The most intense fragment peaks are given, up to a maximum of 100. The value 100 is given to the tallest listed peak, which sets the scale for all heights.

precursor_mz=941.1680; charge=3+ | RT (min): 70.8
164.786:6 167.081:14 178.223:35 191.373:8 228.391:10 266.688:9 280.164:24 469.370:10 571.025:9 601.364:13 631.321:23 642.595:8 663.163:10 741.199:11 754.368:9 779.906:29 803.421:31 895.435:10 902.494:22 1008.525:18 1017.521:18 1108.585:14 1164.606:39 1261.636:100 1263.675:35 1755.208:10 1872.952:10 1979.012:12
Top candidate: FTGANPHVAIVGVPSLPFDVSDLEALR (90%)
PTMs: none; Calculated monoisotopic mass: 2820.4810 Da; Cleavages seen: 9 of 26; Protein match: Anion-transporting ATPase (MSMEI_6034, I7GFH8); Measured neutral mass: 2820.482 Da
Fragment assignments: y(5) at 601.364, y(11)++ at 631.321, y(14)++ at 779.906, y(7) at 803.421, b(9) at 895.435, y(8) at 902.494, b(10) at 1008.525, y(9) at 1017.521, b(12) at 1164.606, y(11) at 1261.636, b(13) at 1263.675

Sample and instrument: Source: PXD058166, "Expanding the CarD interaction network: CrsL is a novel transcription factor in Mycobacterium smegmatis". Sample from Mycolicibacterium smegmatis. The sample: material: cells; genotype: CarD-FLAG; treatment: anhydrotetracycline induction; dose: 1 ng/mL anhydrotetracycline; time: exponential phase (6 h); medium: Middlebrook 7H9 with 0.2% glycerol and 0.05% Tween 80; extract: anti-FLAG immunoprecipitation eluate. Digested with trypsin. Instrument: Orbitrap Fusion Lumos (fragmentation by HCD).